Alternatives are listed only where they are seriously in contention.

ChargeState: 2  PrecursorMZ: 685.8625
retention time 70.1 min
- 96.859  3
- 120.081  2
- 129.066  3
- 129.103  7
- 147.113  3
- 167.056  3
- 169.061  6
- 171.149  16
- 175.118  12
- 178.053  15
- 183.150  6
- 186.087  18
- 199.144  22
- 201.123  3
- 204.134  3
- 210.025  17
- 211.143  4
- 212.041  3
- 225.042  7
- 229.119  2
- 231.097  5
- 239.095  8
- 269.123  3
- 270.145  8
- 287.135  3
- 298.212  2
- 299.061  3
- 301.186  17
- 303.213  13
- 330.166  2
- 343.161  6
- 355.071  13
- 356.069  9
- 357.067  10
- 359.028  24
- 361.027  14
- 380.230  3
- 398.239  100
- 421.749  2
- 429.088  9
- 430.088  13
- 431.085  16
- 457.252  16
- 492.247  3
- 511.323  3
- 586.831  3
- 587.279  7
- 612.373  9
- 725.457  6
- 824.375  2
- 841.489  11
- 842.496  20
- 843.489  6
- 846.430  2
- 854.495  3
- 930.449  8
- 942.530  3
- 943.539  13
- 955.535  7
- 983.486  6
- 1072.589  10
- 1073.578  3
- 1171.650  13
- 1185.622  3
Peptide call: GQTETEITLPPGK, probability 0.99
PTMs: none; Precursor error: +1.1 ppm; Intensity explained: 32%; Bonds covered: 11 of 12; Measured neutral mass: 1369.710 Da; Order not fixed by the main ion series: G1-Q2
What each peak is: [(147.113, "y1 +K"), (204.134, "y2 +G"), (301.186, "y3 +P"), (398.239, "y4 +P"), (511.323, "y5 +L"), (612.373, "y6 +T"), (725.457, "y7 +I"), (854.495, "y8 +E"), (955.535, "y9 +T"), (1185.622, "y11 +TE"), (186.087, "b2 +GQ"), (287.135, "b3 +T"), (129.103, "y1-H2O"), (380.230, "y4-H2O"), (169.061, "b2-NH3"), (269.123, "b3-H2O")]

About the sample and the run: Species sampled: Pseudomonas aeruginosa PAO1. The study asks how Pseudomonas aeruginosa changes its proteome when it senses siderophores made by other microbes (xenosiderophores). PAO1 was grown under iron starvation with or without different xenosiderophores, and cell lysates were analysed by shotgun proteomics in biological triplicates. Sample details: strain: PAO1; material: cell lysate; medium: iron-starvation medium. The protease used was trypsin. The instrument used was Q Exactive.